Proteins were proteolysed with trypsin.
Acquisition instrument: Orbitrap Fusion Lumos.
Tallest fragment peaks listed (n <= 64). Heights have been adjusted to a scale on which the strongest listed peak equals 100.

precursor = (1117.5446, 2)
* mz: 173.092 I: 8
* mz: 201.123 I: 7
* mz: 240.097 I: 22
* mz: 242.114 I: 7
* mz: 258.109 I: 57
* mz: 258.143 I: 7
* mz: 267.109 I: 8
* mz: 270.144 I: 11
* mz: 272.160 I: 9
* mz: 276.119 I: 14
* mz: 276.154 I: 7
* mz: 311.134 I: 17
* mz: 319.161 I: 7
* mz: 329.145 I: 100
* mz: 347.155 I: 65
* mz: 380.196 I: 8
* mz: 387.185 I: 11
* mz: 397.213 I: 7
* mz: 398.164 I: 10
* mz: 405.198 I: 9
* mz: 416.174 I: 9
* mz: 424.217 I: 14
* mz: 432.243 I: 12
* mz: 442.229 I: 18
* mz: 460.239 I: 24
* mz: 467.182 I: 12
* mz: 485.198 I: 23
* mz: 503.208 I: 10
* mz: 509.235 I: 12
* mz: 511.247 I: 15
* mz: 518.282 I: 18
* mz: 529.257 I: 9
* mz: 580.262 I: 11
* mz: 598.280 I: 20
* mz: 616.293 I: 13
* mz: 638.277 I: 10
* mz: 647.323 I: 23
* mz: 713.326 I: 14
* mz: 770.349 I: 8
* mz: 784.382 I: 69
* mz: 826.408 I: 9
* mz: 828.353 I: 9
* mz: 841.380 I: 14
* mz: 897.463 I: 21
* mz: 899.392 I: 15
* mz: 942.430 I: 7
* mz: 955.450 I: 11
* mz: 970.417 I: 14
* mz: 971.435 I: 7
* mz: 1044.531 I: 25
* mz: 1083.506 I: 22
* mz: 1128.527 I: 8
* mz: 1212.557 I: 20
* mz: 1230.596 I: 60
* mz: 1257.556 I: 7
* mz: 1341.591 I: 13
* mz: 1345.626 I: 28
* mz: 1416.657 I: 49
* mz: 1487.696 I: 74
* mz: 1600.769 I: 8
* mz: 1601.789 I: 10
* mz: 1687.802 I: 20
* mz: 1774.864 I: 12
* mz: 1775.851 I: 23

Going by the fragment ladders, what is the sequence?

The precursor ion at m/z 1117.5446 carries charge 2+, so its neutral mass is 2233.075 Da.

y series (read from the C-terminus; start 19.018, water plus a proton):
y2 276.154: +257.136 = a mass that would fit A + W, or E + K, or R + T
y3 405.198: +129.044 = E
y4 518.282: +113.084 = L/I
y5 647.323: +129.041 = E
y6 784.382: +137.059 = H
y7 897.463: +113.081 = L/I
y8 1044.531: +147.068 = F
y? 1230.596: +186.065 = a mass that would fit W, or A + D, or E + G
y? 1345.626: +115.030 = D
y? 1416.657: +71.031 = A
y? 1487.696: +71.039 = A
y? 1600.769: +113.073 = L/I
y? 1687.802: +87.033 = S
MH+ minus the last y ion: 546.28 = a gap of unknown composition

b ladder, starting at 1.007 for a proton, read from the N-terminus:
b? 276.119: +275.112 = a mass that would fit F + Q, or K + M(+15.99), or M(+15.99) + Q
b? 347.155: +71.036 = A
b? 460.239: +113.084 = L/I

Joining the ladders at b 460.239 and y 1687.802: 87.05 = S

Sequence with mass gaps: (275.112 Da)ALSSLAAD(186.065 Da)FLHELE(257.136 Da). Read L as L or I.

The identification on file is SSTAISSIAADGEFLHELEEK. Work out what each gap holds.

275.112: SST, 275.112 by calculation
186.065: GE, 186.064 by calculation
257.136: EK, 257.138 by calculation
The peptide's calculated mass is 2233.075 Da.

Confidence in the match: 99%
Ions assigned:
m/z 173.092: internal-TA
m/z 201.123: internal-IS
m/z 258.109: b3-H2O
m/z 258.143: y2-H2O
m/z 267.109: internal-HE
m/z 272.160: internal-AIS
m/z 276.119: b3
m/z 276.154: y2
m/z 319.161: a4
m/z 329.145: b4-H2O
m/z 347.155: b4
m/z 387.185: y3-H2O
m/z 405.198: y3
m/z 432.243: a5
m/z 442.229: b5-H2O
m/z 460.239: b5
m/z 509.235: internal-HELE
m/z 518.282: y4
m/z 529.257: b6-H2O
m/z 616.293: b7-H2O
m/z 647.323: y5
m/z 784.382: y6
m/z 897.463: y7
m/z 1044.531: y8
m/z 1230.596: y10
m/z 1345.626: y11
m/z 1416.657: y12
m/z 1487.696: y13
m/z 1600.769: y14
m/z 1687.802: y15